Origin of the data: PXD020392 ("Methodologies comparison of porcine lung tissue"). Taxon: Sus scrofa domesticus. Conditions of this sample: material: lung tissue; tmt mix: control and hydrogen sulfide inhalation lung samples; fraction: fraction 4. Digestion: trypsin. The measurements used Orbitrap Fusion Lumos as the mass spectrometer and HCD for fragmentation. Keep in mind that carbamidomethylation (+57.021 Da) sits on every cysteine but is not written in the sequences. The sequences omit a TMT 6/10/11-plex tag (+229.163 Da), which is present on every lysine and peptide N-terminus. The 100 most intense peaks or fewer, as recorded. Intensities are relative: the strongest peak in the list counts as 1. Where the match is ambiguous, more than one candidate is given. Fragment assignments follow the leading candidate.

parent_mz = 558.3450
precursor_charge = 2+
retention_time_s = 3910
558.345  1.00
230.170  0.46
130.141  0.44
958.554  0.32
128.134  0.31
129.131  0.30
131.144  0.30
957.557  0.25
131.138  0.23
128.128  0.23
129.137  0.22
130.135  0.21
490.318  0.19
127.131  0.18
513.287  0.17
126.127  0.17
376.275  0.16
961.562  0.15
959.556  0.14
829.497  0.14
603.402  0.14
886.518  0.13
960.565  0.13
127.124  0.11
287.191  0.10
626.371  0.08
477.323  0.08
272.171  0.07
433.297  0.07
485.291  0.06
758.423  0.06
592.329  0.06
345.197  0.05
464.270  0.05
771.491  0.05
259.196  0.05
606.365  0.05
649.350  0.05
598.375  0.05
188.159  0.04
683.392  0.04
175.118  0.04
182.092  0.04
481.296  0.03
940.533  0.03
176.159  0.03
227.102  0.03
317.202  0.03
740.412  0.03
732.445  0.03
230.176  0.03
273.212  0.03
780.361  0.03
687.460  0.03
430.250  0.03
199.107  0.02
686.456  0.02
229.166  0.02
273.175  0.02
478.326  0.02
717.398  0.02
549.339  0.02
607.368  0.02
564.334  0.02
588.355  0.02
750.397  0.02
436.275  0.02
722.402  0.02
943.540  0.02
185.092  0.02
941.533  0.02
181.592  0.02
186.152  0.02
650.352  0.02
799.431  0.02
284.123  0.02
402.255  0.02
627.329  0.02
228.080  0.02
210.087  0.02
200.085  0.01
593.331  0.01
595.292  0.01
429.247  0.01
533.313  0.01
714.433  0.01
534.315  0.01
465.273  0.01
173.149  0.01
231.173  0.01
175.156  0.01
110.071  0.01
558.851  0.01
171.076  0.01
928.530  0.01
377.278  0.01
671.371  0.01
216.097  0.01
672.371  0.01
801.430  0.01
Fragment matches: 558.345 (prec^2); 230.170 (cleaved tag); 130.141 (reporter); 128.134 (reporter); 129.131 (reporter); 131.144 (reporter); 131.138 (reporter); 128.128 (reporter); 129.137 (reporter); 130.135 (reporter); 490.318 (y3); 127.131 (reporter); 513.287 (b3); 126.127 (reporter); 376.275 (y1); 829.497 (y6); 603.402 (y4); 127.124 (reporter); 287.191 (b1); 626.371 (b4); 433.297 (y2); 485.291 (a3); 259.196 (a1); 598.375 (a4); 683.392 (b5); 740.412 (b6); 732.445 (y5); 549.339 (prec-18^2); 722.402 (b6-18); 714.433 (y5-18); 231.173 (cleaved tag 13C); 558.851 (prec^2 13C); 377.278 (y1 13C)
Best hit: GPELGGK
P(correct): 99%
Modifications: only the fixed ones; Elemental formula: C44[13C]8H88N10[15N]2O14; Calculated monoisotopic mass: 1114.6752 Da; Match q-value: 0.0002; Measured neutral mass: 1114.675 Da
Probably mixed in: SFQGTTSQETK (3+, m/z 557.97): 464.270 (b2); 477.323 (y2); 592.329 (b3); 606.365 (y3); 649.350 (b4); 750.397 (b5)